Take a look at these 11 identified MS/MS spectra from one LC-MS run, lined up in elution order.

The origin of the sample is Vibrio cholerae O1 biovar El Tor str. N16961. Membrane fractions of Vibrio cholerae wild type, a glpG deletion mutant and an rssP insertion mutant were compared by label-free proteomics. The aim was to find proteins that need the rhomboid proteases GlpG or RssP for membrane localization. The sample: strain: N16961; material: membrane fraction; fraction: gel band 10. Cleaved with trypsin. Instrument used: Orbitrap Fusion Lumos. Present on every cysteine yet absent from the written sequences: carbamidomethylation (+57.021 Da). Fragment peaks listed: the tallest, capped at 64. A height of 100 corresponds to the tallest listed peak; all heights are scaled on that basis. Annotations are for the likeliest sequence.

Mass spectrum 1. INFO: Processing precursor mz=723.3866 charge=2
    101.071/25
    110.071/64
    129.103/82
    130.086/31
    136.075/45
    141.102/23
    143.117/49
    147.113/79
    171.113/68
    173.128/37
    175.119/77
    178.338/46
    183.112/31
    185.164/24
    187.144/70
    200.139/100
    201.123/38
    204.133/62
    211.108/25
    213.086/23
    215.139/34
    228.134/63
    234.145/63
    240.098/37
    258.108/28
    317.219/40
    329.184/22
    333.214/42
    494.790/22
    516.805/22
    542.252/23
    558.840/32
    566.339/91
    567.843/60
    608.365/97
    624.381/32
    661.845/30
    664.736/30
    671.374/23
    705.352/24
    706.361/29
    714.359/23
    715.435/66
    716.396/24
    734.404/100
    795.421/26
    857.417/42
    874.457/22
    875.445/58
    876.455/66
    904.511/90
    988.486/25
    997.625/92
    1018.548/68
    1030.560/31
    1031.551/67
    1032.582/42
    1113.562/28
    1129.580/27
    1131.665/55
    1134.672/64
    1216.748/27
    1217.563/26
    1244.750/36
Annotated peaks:
y1: 147.113
y2: 234.145
y3: 333.214
y7: 734.404
y9: 904.511
y10: 1018.548
b2: 171.113
b5: 542.252
b11: 1113.562
y1-H2O: 129.103
y1-NH3: 130.086
y7-H2O: 716.396
y11-NH3: 1129.580
a2: 143.117
int. LTN: 329.184
imm(Q): 101.071
Proposed peptide: VAEQNGLTNSVVSK (99%)
Elemental formula: C60H104N18O23
Taxon: Vibrio cholerae
Neutral mass: 1444.759 Da

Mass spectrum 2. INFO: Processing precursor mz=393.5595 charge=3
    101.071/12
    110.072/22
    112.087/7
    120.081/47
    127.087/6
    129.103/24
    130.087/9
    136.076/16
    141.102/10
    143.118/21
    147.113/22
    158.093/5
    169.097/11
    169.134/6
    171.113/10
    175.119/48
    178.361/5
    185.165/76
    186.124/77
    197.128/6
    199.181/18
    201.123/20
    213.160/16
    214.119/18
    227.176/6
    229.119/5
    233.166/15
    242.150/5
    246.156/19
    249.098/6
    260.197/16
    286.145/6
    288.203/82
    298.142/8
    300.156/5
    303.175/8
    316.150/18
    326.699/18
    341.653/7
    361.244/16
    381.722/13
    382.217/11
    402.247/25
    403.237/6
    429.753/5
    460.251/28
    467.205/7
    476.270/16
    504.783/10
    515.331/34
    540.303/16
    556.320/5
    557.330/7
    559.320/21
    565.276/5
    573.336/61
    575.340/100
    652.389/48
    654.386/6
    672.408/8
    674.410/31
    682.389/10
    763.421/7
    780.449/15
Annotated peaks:
y1: 175.119
y2: 303.175
y3: 402.247
y4: 515.331
y5: 652.389
y5^2: 326.699
y6: 780.449
y8^2: 504.783
y9^2: 540.303
b2: 171.113
y1-NH3: 158.093
y6-NH3: 763.421
y6-NH3^2: 382.217
a2: 143.118
int. ADL: 300.156
imm(Q): 101.071
imm(H): 110.072
imm(R-NH3): 112.087
Proposed peptide: VADLQHIVQR (99%)
Elemental formula: C51H87N17O15
Taxon: Vibrio cholerae
Neutral mass: 1177.657 Da

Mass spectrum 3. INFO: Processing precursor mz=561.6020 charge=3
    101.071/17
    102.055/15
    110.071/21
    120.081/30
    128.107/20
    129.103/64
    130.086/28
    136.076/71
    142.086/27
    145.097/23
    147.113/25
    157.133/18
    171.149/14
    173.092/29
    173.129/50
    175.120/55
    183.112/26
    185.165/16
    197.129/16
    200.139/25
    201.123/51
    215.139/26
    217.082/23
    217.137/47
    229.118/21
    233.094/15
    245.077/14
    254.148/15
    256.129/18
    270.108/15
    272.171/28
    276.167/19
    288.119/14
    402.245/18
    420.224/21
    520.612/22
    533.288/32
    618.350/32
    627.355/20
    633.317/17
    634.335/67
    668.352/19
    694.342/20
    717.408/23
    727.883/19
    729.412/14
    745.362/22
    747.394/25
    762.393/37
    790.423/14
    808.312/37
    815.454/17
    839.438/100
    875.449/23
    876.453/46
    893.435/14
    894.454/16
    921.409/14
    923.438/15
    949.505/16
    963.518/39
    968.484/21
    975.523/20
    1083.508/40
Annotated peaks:
y1: 175.120
y3: 402.245
y4: 533.288
y5: 634.335
y6: 762.393
b7: 808.312
b8: 921.409
y6-NH3: 745.362
imm(Q): 101.071
imm(E): 102.055
imm(H): 110.071
Proposed peptide: THHSTDEIQTMINR (90%)
Elemental formula: C68H111N23O25S
Taxon: Vibrio cholerae
Neutral mass: 1681.784 Da

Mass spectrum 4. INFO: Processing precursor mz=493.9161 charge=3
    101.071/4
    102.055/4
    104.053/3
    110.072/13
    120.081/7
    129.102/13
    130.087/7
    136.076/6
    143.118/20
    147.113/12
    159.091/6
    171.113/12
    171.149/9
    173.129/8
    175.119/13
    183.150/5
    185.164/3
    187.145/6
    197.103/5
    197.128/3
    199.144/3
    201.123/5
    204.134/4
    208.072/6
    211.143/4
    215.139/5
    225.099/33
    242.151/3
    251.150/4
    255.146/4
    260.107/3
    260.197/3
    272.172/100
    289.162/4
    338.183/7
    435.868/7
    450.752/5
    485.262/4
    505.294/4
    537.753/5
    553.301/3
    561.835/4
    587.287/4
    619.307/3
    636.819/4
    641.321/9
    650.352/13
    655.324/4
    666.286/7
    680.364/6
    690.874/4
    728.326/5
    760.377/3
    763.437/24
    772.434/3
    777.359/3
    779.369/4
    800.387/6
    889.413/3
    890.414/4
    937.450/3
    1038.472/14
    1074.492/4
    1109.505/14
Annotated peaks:
y1: 175.119
y2: 272.172
y8: 800.387
y9: 937.450
y12^2: 655.324
b2: 171.113
b6: 680.364
y2-NH3: 255.146
a2: 143.118
imm(Q): 101.071
imm(M): 104.053
imm(H): 110.072
Proposed peptide: VAMQLHGIDAGDPR (90%)
Elemental formula: C62H102N20O20S
Taxon: Vibrio cholerae
Neutral mass: 1478.726 Da

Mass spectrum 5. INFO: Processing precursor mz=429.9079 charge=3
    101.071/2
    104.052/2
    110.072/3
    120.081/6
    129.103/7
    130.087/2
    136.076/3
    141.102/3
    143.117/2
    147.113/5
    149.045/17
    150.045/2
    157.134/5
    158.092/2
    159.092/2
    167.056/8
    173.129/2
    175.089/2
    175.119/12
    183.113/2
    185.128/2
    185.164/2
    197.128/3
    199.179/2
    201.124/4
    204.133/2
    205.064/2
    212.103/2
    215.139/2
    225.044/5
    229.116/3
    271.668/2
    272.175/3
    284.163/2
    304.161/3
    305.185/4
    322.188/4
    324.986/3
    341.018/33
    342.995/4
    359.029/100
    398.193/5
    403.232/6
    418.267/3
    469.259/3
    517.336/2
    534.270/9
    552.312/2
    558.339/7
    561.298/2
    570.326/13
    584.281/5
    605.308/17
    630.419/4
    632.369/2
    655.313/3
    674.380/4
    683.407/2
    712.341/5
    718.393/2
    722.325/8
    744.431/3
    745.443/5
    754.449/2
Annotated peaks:
y1: 175.119
y2: 304.161
y3: 403.232
y4: 534.270
y5: 605.308
y6: 718.393
b6: 570.326
b7: 683.407
b8: 754.449
y1-NH3: 158.092
b6-H2O: 552.312
imm(M): 104.052
Proposed peptide: TGKPSVIAMVER (99%)
Elemental formula: C55H98N16O17S
Taxon: Vibrio cholerae
Neutral mass: 1286.702 Da

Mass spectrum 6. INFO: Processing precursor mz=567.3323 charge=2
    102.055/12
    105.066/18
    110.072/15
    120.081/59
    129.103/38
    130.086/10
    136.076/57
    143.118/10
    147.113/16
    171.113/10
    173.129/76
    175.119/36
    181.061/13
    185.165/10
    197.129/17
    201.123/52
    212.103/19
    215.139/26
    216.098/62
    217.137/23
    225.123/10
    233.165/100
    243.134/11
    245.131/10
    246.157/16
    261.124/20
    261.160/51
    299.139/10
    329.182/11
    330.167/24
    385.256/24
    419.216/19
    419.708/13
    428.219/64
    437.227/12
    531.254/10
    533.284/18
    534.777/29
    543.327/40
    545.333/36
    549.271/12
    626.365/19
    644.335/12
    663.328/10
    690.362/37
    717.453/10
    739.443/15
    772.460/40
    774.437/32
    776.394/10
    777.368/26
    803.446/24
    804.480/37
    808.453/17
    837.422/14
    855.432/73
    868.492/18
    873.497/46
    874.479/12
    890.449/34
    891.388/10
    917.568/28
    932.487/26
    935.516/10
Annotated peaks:
y1: 147.113
y5: 545.333
y7: 774.437
y8: 873.497
b2: 261.160
y1-H2O: 129.103
y1-NH3: 130.086
a2: 233.165
int. VTQ: 329.182
imm(F): 120.081
Proposed peptide: LFVTQPTISK (90%)
Elemental formula: C53H88N12O15
Taxon: Vibrio cholerae
Neutral mass: 1132.650 Da

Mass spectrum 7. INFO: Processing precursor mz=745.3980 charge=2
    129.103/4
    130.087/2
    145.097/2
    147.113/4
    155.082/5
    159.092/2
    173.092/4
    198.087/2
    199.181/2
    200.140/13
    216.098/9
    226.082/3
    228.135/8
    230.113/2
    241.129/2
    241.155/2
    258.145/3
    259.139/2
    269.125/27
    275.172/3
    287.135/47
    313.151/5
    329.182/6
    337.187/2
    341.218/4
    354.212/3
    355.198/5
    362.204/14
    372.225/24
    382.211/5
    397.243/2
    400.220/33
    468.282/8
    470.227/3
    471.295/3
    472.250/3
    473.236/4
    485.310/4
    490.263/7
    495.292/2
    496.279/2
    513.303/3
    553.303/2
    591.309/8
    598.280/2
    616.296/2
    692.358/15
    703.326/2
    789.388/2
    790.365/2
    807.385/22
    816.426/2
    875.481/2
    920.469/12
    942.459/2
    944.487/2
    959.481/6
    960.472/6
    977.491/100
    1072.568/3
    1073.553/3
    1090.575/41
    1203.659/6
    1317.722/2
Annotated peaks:
y1: 147.113
y2: 275.172
y3: 362.204
y4: 490.263
y5: 591.309
y6: 692.358
y7: 807.385
y8: 920.469
y9: 977.491
y10: 1090.575
y11: 1203.659
b2: 173.092
b3: 287.135
b4: 400.220
b5: 513.303
y1-H2O: 129.103
y1-NH3: 130.087
y2-NH3: 258.145
y4-H2O: 472.250
y4-NH3: 473.236
y7-NH3: 790.365
y9-H2O: 959.481
y9-NH3: 960.472
y10-H2O: 1072.568
y10-NH3: 1073.553
b2-H2O: 155.082
b3-H2O: 269.125
b4-H2O: 382.211
b5-H2O: 495.292
b5-NH3: 496.279
b6-NH3: 553.303
a2: 145.097
a3: 259.139
a4: 372.225
a5: 485.310
int. TN-H2O: 198.087
int. NL-CO: 200.140
int. TN: 216.098
int. NL: 228.135
int. TQ: 230.113
int. TNL: 329.182
int. NLI: 341.218
Proposed peptide: ATNLIGLDTTQSQK (99%)
Elemental formula: C62H108N18O24
Taxon: Vibrio cholerae
Neutral mass: 1488.781 Da

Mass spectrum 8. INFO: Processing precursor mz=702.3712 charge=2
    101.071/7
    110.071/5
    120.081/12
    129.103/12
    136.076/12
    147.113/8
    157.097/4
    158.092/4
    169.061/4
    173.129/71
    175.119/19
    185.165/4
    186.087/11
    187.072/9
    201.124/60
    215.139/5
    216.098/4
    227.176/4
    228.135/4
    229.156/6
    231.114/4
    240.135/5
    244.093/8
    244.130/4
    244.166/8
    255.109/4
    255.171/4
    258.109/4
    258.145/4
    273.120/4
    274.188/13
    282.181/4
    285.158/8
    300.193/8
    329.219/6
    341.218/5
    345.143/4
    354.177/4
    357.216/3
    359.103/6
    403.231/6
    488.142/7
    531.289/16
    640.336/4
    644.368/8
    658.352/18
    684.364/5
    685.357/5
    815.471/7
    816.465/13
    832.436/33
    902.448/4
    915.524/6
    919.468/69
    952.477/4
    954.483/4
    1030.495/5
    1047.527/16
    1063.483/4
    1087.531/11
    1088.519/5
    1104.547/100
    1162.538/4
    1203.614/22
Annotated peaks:
y1: 175.119
y2: 274.188
y3: 403.231
y4: 531.289
y5: 644.368
y7: 832.436
y8: 919.468
y9: 1047.527
y10: 1104.547
y11: 1203.614
b2: 201.124
b3: 300.193
b4: 357.216
y1-NH3: 158.092
y6-NH3: 684.364
y8-NH3: 902.448
y9-NH3: 1030.495
y10-NH3: 1087.531
b3-H2O: 282.181
a2: 173.129
a4: 329.219
int. VG-CO: 129.103
int. VG: 157.097
int. GQ: 186.087
int. QS: 216.098
int. GQS-H2O: 255.109
int. QE: 258.109
int. GQS: 273.120
int. VGQ: 285.158
imm(Q): 101.071
Proposed peptide: SLVGQSMGIQEVR (99%)
Elemental formula: C58H102N18O20S
Taxon: Vibrio cholerae
Neutral mass: 1402.728 Da

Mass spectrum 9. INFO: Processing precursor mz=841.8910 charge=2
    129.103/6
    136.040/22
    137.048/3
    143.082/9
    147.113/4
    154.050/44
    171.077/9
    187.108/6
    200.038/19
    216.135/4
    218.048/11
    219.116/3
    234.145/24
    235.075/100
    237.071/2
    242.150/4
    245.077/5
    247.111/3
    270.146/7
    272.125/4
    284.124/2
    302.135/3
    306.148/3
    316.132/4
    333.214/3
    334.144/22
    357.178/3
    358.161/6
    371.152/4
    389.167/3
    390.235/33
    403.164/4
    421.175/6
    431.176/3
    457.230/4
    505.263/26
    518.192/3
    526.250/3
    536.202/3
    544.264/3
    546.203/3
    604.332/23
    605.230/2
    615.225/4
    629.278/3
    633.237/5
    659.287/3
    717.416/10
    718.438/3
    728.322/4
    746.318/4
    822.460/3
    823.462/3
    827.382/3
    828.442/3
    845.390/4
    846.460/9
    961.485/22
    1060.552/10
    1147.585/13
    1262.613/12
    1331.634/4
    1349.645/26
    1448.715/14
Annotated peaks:
y1: 147.113
y2: 234.145
y3: 333.214
y4: 390.235
y5: 505.263
y6: 604.332
y7: 717.416
y8: 846.460
y9: 961.485
y10: 1060.552
y11: 1147.585
y12: 1262.613
y13: 1349.645
y14: 1448.715
b2: 235.075
b3: 334.144
b4: 421.175
b5: 536.202
y1-H2O: 129.103
y2-H2O: 216.135
y8-H2O: 828.442
y13-H2O: 1331.634
b2-CH4SO: 171.077
b3-CH4SO: 270.146
b3-H2O: 316.132
b4-CH4SO: 357.178
b4-H2O: 403.164
b5-H2O: 518.192
b6-H2O: 605.230
a3: 306.148
int. VS: 187.108
int. M[+15.9949]V-CO: 219.116
int. DE: 245.077
int. M[+15.9949]V: 247.111
int. VDG: 272.125
int. VSD-H2O: 284.124
int. VSD: 302.135
int. DEI: 358.161
int. VSDS: 389.167
int. SVDE: 431.176
int. VDEI: 457.230
Proposed peptide: SM[+15.9949]VSDSVDEIVDGVSK (99%)
Elemental formula: C68H115N17O30S
Taxon: Vibrio cholerae
Neutral mass: 1681.767 Da

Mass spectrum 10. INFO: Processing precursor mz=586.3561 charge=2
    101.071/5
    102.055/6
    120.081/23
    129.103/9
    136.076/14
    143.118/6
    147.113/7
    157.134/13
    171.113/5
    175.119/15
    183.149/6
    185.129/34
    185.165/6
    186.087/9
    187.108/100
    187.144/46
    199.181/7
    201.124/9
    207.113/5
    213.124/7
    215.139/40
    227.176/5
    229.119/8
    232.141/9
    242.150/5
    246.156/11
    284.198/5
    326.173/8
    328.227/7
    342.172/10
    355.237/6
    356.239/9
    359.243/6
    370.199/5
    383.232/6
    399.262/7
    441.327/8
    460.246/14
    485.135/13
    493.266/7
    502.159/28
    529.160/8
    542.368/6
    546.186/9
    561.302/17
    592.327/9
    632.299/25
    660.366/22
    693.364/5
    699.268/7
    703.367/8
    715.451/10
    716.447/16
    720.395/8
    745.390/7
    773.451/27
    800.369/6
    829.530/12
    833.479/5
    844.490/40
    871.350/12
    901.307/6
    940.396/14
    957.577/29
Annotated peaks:
y1: 175.119
y2: 246.156
y3: 359.243
y5: 561.302
y6: 660.366
y7: 773.451
y8: 844.490
y9: 957.577
b2: 215.139
b3: 328.227
b4: 399.262
a2: 187.144
int. ALV: 284.198
Proposed peptide: TLIALVSDIAR (99%)
Elemental formula: C52H94N14O16
Taxon: Vibrio cholerae
Neutral mass: 1170.698 Da

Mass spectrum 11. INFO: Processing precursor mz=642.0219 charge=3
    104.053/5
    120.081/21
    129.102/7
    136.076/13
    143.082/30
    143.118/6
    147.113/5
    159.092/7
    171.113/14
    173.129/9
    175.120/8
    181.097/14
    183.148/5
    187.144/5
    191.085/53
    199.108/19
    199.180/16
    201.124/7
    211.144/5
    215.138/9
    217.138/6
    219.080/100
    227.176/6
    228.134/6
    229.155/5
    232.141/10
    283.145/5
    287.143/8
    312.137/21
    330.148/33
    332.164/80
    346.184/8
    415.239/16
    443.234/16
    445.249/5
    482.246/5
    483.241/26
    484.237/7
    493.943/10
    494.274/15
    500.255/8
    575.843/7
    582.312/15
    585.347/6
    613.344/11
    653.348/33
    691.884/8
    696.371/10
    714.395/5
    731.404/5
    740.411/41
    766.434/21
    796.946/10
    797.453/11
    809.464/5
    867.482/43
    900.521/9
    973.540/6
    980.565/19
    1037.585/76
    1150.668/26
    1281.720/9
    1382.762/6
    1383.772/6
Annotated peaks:
y1: 175.120
y2: 232.141
y3: 346.184
y4: 483.241
y5: 582.312
y6: 653.348
y7: 766.434
y8: 867.482
y9: 980.565
y10: 1037.585
y11: 1150.668
y11^2: 575.843
y12: 1281.720
y13: 1382.762
y13^2: 691.884
y14^2: 740.411
y15^2: 796.946
b2: 219.080
b3: 332.164
b4: 445.249
y5-NH3^2: 283.145
y14-H2O^2: 731.404
a2: 191.085
int. IG-CO: 143.118
int. IG: 171.113
int. PT-H2O: 181.097
int. IP-CO: 183.148
int. LT-CO: 187.144
int. PT: 199.108
int. II-CO: 199.180
int. IP: 211.144
int. LT: 215.138
int. II: 227.176
int. PTM-H2O: 312.137
int. PTM: 330.148
int. MIGL: 415.239
int. IPTM: 443.234
int. PTMIG: 500.255
imm(M): 104.053
y15^2 iso1: 797.453
y13 iso1: 1383.772
Proposed peptide: SMIIPTMIGLTIAVHNGR (99%)
Elemental formula: C84H146N24O23S2
Taxon: Vibrio cholerae
Neutral mass: 1923.044 Da